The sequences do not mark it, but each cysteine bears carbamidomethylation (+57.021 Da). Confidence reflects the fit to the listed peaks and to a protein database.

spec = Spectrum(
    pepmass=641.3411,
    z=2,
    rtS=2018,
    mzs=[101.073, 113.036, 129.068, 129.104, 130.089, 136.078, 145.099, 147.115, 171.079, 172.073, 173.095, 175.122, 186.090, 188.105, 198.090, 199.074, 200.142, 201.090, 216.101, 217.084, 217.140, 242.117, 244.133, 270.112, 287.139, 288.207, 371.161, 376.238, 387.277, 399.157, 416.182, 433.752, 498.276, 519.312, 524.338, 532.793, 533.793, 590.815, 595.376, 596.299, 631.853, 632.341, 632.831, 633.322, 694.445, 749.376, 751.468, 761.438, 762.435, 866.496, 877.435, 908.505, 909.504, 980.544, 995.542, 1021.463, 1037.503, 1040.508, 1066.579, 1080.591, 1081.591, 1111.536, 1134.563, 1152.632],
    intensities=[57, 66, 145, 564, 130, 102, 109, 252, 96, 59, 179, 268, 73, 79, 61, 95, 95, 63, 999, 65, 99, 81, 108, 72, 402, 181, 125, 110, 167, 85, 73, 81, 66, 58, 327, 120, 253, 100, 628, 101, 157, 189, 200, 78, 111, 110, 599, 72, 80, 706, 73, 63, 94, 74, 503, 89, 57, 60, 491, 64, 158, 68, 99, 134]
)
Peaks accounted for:
| m/z | ion |
|---|---|
| 175.12 | y1 |
| 186.09 | int. NA |
| 188.11 | a2 |
| 198.09 | b2-H2O |
| 199.07 | b2-NH3 |
| 201.09 | int. AE |
| 216.10 | b2 |
| 270.11 | b3-NH3 |
| 287.14 | b3 |
| 288.21 | y2 |
| 376.24 | y7++ |
| 387.28 | y3 |
| 399.16 | b4-NH3 |
| 416.18 | b4 |
| 433.75 | y8++ |
| 498.28 | y9++ |
| 524.34 | y4 |
| 533.79 | y10++ |
| 590.82 | y11++ |
| 595.38 | y5 |
| 632.34 | parent-H2O++ |
| 632.83 | parent-NH3++ |
| 694.45 | y6 |
| 751.47 | y7 |
| 866.50 | y8 |
| 995.54 | y9 |
| 1066.58 | y10 |
Best hit: TNAEDGVAHVIR
Certainty: confident
Modifications: none
Molecular formula: C53H88N18O19
Monoisotopic mass: 1280.6473 Da
Precursor error: +15.9 ppm
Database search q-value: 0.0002
Protein: Sugar-phosphatase (CKN69_08845, A0A7Z8CZP3)
Position in protein: 254-265
Order not fixed by the main ion series: none
Probable co-eluting peptide: TAAYQGLSDTEK/2 at m/z 642.32, with y1 147.12, b2 173.10, b3 244.13, y7 749.38, y8 877.44, y9 1040.51, y10 1111.54

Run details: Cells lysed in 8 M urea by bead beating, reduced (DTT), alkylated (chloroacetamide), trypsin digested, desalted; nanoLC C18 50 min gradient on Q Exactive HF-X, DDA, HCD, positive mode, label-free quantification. The digest was prepared with trypsin. Fragmentation was carried out by HCD, with Q Exactive HF-X as the instrument.